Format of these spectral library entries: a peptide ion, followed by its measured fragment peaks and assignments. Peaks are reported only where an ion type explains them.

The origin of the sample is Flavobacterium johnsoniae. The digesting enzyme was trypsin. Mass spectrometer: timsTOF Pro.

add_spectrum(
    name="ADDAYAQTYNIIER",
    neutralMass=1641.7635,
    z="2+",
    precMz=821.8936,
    peakList={
    302.101: (47, "b3"),
    304.162: (12, "y2"),
    355.122: (8, "b4-H2O"),
    373.137: (29, "b4"),
    417.247: (13, "y3"),
    509.771: (7, "y8-H2O^2+"),
    518.193: (14, "b5-H2O"),
    530.324: (24, "y4"),
    536.197: (39, "b5"),
    607.239: (24, "b6"),
    635.821: (14, "y10^2+"),
    644.369: (35, "y5"),
    662.838: (10, "y11-NH3^2+"),
    671.353: (16, "y11^2+"),
    807.434: (27, "y6"),
    908.486: (100, "y7"),
    1036.544: (87, "y8"),
    1090.551: (8, "y9-NH3"),
    1107.574: (90, "y9"),
    1270.646: (8, "y10"),
    1438.671: (15, "y12-H2O")
}
)
Probability correct: 99%

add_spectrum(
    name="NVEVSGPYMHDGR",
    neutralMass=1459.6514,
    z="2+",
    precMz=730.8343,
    peakList={
    214.121: (1, "b2"),
    232.138: (1, "y2"),
    326.136: (2, "b3-NH3"),
    343.162: (15, "b3"),
    347.166: (4, "y3"),
    442.228: (7, "b4"),
    484.228: (7, "y4"),
    510.223: (3, "y9^2+"),
    529.262: (5, "b5"),
    568.274: (2, "b6-H2O"),
    721.823: (3, "parent-H2O^2+"),
    875.383: (16, "y7"),
    932.404: (22, "y8"),
    1019.435: (30, "y9"),
    1118.504: (21, "y10"),
    1229.526: (9, "b11"),
    1247.547: (38, "y11"),
    1346.617: (3, "y12"),
    1460.660: (100, "parent")
}
)
Probability correct: 99%